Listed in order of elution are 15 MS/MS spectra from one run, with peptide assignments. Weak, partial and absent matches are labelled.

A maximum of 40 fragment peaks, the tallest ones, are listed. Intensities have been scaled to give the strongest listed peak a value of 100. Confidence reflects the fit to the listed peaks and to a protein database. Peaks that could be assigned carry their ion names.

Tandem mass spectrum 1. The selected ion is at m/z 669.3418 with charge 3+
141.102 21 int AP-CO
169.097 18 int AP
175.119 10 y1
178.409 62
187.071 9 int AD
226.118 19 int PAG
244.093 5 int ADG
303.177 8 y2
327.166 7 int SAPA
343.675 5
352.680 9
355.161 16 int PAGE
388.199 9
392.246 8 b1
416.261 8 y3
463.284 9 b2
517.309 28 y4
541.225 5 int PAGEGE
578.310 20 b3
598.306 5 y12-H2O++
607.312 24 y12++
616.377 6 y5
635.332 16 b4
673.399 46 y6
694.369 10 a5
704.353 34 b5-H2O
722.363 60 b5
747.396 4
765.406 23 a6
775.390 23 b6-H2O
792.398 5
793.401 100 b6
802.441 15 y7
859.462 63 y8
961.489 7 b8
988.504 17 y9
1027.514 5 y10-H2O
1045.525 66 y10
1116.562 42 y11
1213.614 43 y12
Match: (tmtpro)-SADGSAPAGEGEGVTLQR - 99%

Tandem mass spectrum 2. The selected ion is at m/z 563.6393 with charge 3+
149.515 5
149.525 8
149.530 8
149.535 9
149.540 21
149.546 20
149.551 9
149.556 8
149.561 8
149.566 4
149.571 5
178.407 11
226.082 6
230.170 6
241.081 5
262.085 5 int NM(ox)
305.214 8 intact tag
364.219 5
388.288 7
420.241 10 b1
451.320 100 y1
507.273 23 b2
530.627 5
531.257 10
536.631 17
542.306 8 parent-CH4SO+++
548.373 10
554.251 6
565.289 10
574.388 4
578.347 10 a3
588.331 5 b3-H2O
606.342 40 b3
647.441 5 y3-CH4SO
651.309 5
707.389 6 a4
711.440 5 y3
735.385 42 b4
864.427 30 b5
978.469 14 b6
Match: (tmtpro)-DSVEENM(ox)LK(tmtpro) - 99%

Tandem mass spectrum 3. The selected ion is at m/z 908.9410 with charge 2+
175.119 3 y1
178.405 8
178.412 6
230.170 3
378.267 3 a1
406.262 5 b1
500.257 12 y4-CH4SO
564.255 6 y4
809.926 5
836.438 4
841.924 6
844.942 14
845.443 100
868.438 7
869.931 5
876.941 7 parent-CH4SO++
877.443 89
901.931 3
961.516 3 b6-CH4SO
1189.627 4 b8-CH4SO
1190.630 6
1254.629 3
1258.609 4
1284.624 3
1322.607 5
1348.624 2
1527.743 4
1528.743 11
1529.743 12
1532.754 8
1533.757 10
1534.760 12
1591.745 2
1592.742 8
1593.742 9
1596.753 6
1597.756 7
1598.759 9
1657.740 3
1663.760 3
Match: (tmtpro)-TM(ox)TELEIDM(ox)NQR - 90%

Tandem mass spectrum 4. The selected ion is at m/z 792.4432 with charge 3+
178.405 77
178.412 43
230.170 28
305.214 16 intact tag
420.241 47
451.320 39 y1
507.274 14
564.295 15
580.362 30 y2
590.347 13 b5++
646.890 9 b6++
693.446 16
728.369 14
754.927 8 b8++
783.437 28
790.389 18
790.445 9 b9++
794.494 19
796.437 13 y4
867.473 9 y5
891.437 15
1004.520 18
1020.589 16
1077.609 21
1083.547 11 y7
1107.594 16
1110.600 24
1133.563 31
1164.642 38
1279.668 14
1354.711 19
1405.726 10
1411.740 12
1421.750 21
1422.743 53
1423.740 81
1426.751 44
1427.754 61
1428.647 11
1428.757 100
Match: (tmtpro)-K(tmtpro)EPSEISEASEEK(tmtpro) - 90%

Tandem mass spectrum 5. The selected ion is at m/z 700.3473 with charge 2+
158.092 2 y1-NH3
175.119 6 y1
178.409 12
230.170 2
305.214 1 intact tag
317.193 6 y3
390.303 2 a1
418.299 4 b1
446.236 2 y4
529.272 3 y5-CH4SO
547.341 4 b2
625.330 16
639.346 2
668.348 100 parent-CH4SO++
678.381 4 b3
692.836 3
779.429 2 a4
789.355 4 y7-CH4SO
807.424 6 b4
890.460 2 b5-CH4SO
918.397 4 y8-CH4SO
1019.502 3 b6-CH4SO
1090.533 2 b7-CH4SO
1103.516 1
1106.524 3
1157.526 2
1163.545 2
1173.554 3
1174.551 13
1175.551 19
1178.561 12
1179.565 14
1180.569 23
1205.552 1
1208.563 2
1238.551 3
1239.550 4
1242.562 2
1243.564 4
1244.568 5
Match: (tmtpro)-LEMEM(ox)EAAR - 90%

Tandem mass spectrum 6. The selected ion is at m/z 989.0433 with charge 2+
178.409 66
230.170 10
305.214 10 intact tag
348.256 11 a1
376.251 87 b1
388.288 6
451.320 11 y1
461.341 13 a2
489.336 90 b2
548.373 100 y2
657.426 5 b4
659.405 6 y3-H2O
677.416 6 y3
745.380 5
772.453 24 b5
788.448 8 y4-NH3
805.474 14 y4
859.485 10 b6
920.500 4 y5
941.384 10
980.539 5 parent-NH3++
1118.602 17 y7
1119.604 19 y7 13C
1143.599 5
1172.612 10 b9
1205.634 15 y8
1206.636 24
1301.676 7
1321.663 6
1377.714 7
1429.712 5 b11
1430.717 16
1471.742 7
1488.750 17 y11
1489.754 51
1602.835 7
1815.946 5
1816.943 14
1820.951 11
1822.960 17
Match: (tmtpro)-AIPADSPTDQEPK(tmtpro) - 99%

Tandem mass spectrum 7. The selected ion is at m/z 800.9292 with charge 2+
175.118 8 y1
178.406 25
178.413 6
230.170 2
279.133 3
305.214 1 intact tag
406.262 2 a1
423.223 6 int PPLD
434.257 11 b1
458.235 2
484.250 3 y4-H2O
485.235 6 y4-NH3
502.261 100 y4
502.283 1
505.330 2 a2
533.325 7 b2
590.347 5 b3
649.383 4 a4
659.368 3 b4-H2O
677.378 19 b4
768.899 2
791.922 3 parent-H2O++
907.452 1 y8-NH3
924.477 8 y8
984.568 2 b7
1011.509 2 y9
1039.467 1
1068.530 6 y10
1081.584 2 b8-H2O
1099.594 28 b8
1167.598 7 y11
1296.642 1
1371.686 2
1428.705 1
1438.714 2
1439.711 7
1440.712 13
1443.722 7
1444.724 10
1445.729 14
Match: (tmtpro)-EVGSPPLDPTER - 99%

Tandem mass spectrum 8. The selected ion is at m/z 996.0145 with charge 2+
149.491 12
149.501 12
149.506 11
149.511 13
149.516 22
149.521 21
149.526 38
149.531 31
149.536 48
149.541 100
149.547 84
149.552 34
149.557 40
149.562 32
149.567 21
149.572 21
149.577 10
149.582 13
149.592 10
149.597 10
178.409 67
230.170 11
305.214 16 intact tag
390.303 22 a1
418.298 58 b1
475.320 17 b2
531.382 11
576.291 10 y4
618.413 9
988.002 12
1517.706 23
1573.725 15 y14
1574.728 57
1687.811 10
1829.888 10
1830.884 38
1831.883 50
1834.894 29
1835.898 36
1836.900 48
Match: (tmtpro)-LGPGQSEIAEELC(cam)QR - 60%; else other - 40%

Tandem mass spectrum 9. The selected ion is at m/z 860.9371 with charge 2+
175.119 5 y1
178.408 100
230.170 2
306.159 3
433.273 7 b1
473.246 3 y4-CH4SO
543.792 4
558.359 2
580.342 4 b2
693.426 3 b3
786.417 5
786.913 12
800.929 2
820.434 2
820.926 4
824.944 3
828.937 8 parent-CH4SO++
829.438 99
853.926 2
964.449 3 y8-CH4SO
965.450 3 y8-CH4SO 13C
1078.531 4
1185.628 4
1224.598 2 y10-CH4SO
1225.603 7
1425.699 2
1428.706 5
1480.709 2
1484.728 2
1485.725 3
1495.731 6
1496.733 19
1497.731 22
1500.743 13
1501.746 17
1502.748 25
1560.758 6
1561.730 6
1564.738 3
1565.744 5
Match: (tmtpro)-QFLSQFEM(ox)QSR - 90%

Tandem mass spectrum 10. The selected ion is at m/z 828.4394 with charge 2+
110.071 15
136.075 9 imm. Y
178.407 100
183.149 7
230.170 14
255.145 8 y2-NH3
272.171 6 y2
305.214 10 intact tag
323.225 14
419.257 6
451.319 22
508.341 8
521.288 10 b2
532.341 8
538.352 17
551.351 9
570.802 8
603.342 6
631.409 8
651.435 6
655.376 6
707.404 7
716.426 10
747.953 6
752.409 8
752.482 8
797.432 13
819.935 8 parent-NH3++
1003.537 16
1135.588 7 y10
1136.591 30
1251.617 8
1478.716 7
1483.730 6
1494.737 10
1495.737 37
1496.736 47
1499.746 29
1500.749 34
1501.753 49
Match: (tmtpro)-TDSWSYVAGLPR - 60%; else other - 40%

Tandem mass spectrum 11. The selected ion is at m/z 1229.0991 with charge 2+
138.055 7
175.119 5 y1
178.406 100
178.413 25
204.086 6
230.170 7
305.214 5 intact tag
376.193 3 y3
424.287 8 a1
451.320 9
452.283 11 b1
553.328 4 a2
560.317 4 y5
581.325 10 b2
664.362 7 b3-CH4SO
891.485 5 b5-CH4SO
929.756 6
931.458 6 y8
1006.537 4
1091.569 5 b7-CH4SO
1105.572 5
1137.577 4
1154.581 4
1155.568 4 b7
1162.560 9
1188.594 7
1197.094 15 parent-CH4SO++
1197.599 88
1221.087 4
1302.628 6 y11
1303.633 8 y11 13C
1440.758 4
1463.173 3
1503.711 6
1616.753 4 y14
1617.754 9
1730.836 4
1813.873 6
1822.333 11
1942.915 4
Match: (tmtpro)-FEM(ox)LNAELEENQELANSR - 90%

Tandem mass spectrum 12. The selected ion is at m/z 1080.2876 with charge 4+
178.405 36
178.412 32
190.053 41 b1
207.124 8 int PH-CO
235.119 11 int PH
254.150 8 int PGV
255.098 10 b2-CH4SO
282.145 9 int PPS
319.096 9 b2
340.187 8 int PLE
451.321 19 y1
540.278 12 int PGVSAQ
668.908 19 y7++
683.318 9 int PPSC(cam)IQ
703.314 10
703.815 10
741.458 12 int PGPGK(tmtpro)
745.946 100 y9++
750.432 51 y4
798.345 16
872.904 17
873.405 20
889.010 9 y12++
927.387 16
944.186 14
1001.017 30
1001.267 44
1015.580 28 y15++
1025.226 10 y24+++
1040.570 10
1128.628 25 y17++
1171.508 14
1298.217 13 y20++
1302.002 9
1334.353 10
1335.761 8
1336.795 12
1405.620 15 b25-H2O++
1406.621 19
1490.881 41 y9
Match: (ac)-M(ox)EPPSC(cam)IQDEPFPHPLEPEPGVSAQPGPGK(tmtpro)PSDK(tmtpro) - 90%

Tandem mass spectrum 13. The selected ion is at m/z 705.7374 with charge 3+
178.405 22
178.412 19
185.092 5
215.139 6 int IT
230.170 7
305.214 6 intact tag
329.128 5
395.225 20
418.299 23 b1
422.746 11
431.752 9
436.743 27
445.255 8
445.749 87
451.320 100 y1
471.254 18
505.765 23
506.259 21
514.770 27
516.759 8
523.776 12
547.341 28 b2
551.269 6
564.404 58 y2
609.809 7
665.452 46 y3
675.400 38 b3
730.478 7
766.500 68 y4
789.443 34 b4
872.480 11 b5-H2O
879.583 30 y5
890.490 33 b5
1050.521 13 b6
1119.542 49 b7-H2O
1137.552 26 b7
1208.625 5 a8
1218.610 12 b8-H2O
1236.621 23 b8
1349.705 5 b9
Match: (tmtpro)-LEQNTC(cam)SVITTLK(tmtpro) - 99%

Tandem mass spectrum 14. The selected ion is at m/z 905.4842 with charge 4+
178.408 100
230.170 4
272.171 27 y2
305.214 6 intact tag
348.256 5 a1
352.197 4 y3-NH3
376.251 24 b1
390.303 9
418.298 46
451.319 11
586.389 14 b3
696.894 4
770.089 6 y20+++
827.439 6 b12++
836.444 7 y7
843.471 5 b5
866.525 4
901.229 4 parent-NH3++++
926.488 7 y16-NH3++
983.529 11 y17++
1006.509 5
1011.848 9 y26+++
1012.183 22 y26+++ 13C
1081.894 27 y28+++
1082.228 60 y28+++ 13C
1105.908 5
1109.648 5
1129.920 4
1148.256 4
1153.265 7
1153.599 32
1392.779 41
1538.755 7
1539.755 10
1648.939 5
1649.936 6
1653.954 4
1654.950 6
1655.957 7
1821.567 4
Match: (tmtpro)-APLPC(cam)PQQDVSRPPQALPC(cam)PLRPLPC(cam)PPR - 90%

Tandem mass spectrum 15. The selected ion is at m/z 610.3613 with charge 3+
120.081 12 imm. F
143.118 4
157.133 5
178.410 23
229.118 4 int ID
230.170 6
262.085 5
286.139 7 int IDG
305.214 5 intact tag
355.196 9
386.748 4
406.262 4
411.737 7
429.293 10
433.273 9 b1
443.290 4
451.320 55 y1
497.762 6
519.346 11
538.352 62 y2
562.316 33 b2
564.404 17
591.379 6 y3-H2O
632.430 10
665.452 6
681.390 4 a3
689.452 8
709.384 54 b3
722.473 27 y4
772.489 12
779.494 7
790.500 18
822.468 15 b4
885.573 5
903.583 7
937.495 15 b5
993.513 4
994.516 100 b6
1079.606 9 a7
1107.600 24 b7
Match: (tmtpro)-QEFIDGILASK(tmtpro) - 99%

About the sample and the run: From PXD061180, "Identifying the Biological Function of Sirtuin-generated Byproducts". The sample was sourced from Homo sapiens. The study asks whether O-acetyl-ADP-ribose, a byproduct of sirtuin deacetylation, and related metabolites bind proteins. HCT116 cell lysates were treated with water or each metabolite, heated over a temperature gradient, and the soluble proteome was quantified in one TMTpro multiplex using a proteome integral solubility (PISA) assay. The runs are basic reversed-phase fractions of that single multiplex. Experimental condition: strain: HCT116; material: cell lysate; extract: soluble fraction after 48-58 °C heat gradient; multiplexed treatments: water control, O-acetyl-ADP-ribose, ADP-ribose, nicotinamide, NAD, AMP (1 mM each). Proteolysis was carried out with trypsin. The instrument in this experiment was Orbitrap Fusion Lumos; ions were fragmented by HCD.